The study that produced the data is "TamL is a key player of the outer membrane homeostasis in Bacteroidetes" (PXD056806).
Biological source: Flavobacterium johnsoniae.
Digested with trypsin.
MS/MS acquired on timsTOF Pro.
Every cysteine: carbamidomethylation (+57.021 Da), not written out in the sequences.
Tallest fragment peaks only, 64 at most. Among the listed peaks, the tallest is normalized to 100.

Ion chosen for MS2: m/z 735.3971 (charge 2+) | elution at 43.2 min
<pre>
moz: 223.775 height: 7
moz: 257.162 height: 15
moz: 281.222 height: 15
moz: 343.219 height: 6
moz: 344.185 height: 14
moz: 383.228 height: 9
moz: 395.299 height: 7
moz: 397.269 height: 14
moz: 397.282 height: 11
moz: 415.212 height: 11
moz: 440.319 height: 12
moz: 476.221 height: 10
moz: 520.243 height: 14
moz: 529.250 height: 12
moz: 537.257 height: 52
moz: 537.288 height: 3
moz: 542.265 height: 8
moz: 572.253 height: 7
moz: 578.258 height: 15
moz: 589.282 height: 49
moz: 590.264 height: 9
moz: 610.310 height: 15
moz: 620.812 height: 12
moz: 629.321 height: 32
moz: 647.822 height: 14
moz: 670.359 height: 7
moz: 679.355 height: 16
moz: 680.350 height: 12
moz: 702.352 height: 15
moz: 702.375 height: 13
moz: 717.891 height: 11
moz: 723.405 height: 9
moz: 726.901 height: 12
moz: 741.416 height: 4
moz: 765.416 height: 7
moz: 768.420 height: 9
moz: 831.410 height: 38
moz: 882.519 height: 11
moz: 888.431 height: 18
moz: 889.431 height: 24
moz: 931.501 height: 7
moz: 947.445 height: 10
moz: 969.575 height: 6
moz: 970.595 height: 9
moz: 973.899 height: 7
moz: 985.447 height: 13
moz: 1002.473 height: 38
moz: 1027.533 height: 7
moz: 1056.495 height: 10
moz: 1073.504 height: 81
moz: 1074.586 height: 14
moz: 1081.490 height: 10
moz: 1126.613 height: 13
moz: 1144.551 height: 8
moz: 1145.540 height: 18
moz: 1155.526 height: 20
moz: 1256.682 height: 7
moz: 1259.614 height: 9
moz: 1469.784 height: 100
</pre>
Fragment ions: 1469.78: p+, 1073.50: y9+, 537.26: y9++, 589.28: y4+, 1002.47: y8+, 831.41: y6+, 629.32: y11++, 888.43: y7+, 520.24: int EIYN, 702.38: y5+, 985.45: y8-NH3+, 620.81: y11-NH3++, 397.28: b4+, 1056.50: y9-NH3+, 768.42: b8+, 1144.55: y10+, 572.25: y4-NH3+, 1027.53: b10-NH3+
Interpretation: LVLAANGEIYNHR [very strong]
Mods: none; Elemental formula: C65H104N20O19; Theoretical neutral mass: 1468.7787 Da; Error: +0.7 ppm; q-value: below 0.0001; Order not fixed by the main ion series: L1-V2, Y10-R13